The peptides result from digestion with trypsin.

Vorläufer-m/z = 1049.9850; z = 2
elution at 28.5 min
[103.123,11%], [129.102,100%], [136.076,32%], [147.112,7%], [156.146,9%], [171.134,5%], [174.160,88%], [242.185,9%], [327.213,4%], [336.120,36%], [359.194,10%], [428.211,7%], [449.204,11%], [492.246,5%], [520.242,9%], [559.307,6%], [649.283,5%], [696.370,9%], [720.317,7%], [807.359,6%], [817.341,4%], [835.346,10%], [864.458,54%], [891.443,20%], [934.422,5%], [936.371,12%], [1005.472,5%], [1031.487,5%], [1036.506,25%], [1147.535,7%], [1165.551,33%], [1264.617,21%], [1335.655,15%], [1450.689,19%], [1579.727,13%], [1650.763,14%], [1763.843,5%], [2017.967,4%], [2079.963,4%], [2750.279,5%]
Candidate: DGYLAEDAVEGDPAHISPDK
P(correct): 99%
Modifications: none; Formula: C90H135N23O35; Precursor mass error: +3.0 ppm; Bonds covered: 13 of 19; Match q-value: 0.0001; Stretches of unproven order: D1-Y3, G11-D12, P13-A14, I16-S17, P18-D19
What each peak is: 147.112 is y1, 359.194 is y3, 559.307 is y5, 696.370 is y6, 864.458 is y8, 1036.506 is y10, 1165.551 is y11, 1264.617 is y12, 1335.655 is y13, 1450.689 is y14, 1579.727 is y15, 1650.763 is y16, 1763.843 is y17, 336.120 is b3, 449.204 is b4, 520.242 is b5, 649.283 is b6, 835.346 is b8, 934.422 is b9, 129.102 is y1-H2O, 428.211 is y4-H2O, 1147.535 is y11-H2O, 817.341 is b8-H2O, 492.246 is a5, 136.076 is imm(Y)